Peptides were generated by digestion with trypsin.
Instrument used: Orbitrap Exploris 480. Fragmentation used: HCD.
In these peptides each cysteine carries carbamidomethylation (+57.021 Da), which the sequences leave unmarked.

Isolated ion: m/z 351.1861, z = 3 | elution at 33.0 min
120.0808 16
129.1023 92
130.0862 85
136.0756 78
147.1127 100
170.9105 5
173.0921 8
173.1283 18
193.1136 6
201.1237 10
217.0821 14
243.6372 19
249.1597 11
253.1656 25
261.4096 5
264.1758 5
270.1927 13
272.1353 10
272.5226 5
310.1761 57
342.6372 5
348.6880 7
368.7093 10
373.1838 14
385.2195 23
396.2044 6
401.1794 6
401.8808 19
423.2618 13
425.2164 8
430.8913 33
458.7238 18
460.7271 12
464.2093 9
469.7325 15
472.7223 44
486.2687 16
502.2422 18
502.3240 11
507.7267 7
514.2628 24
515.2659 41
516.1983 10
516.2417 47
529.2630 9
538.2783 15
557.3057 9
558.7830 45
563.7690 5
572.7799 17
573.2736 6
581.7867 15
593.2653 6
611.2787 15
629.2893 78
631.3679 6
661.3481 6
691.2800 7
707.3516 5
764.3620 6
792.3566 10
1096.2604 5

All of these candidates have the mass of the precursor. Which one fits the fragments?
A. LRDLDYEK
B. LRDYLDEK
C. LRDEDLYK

C
Number of matched b and y ions: 5 for A, 5 for B and 9 for C.

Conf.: secure
Fragment ions:
  129.10 y1-H2O
  130.09 y1-NH3
  136.08 immonium Y
  147.11 y1
  193.11 b3^2+
  253.17 b2-NH3
  270.19 b2
  272.14 internal RD
  310.18 y2
  385.22 b3
  401.18 internal RDE
  423.26 y3
  460.73 y7-H2O^2+
  469.73 y7^2+
  486.27 a4
  514.26 b4
  611.28 b5-H2O
  629.29 b5